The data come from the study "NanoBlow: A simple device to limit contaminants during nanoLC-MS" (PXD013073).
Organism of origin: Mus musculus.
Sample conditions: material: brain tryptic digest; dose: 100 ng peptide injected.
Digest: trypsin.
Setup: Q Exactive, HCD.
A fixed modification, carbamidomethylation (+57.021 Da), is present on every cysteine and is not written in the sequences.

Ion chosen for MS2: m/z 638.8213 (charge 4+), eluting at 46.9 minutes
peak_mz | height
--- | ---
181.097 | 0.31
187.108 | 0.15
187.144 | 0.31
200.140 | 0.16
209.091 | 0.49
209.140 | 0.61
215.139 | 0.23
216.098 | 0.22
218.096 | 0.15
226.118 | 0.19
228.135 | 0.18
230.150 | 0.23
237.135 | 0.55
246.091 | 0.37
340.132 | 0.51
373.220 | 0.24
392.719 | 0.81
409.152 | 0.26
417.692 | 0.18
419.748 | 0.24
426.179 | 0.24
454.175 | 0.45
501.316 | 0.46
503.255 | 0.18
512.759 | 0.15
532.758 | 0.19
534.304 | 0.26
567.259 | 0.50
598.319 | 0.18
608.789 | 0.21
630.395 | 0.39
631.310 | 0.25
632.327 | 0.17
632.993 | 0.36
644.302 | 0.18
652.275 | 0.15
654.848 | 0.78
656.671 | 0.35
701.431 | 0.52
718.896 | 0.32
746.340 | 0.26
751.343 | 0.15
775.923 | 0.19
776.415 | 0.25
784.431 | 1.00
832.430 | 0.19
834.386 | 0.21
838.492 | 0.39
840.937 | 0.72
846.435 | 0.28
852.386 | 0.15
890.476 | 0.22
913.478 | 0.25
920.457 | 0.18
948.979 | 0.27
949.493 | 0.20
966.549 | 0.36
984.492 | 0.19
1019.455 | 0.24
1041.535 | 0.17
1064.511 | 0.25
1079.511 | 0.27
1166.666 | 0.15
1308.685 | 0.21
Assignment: EPMNLASQMNKPGIQEPADKPTR, probability 90%
PTMs: none
Formula: C107H178N32O36S2
Mass error: +1.5 ppm
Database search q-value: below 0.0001
Protein match: Protein SCAI (Scai, Q8C8N2)
Location: 307-329
Stretches of unproven order: E1-L5, S7-M9, P12-I14, P17-D19, P21-R23
Assignments: {"y_7": 784.43, "y_7^2+": 392.72, "y_12^2+": 654.85, "b_3-H2O": 340.13, "b_5-H2O": 567.26, "b_2-H2O": 209.09, "y_4": 501.32, "b_4-H2O": 454.18, "internal MN": 246.09, "y_17^3+": 632.99, "y_18^3+": 656.67, "y_13^2+": 718.90, "y_17^2+": 948.98, "y_8": 913.48, "y_3": 373.22, "internal SQ": 216.10, "y_12": 1308.69, "y_15-H2O^2+": 832.43, "y_18^2+": 984.49, "y_14^2+": 775.92, "internal NL": 228.14, "y_9": 1041.54, "internal NL-CO": 200.14, "internal MN-CO": 218.10, "y_9-NH3^2+": 512.76}
Further peaks fit a co-eluting peptide: HVEDGNVTVQHAALSALR (3+, m/z 639.67): b_2 237.14, y_6 630.40, y_7 701.43, y_8 838.49, b_8 852.39, y_9 966.55, b_10 1079.51, y_11 1166.67